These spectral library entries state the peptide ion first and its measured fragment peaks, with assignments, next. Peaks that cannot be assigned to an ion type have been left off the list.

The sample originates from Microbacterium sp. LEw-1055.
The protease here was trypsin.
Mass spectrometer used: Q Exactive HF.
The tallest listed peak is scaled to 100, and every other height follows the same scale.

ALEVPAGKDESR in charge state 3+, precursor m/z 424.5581
102.055	18	immonium E
141.102	44	int PA-CO
157.134	100	a2
169.097	20	int PA
175.119	40	y1
185.129	40	b2
262.151	14	y2
691.336	39	y6
762.373	18	y7
859.431	22	y8
Confidence in the match: 99%

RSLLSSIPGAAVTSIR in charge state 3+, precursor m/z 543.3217
127.086	15	int PG-CO
155.081	80	int PG
158.093	19	y1-NH3
173.129	14	int SL-CO
175.118	81	y1
201.124	14	int SL
226.120	65	int PGA
297.155	46	int PGAA
357.223	13	b3
476.281	50	y4
575.349	47	y5
626.366	37	b6-H2O
644.373	68	b6
646.384	38	y6
729.462	92	a7
757.459	43	b7
774.446	95	y8
871.497	100	y9
Confidence in the match: 99%

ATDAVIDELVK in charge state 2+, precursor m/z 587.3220
86.097	88	immonium L/I
130.086	27	y1-NH3
145.097	100	a2
147.113	35	y1
155.081	30	b2-H2O
173.092	61	b2
187.071	26	int DA
245.077	20	int DE
270.107	73	b3-H2O
288.118	89	b3
358.160	82	int IDE
359.155	28	b4
716.417	61	y6
815.485	20	y7
Confidence in the match: 99%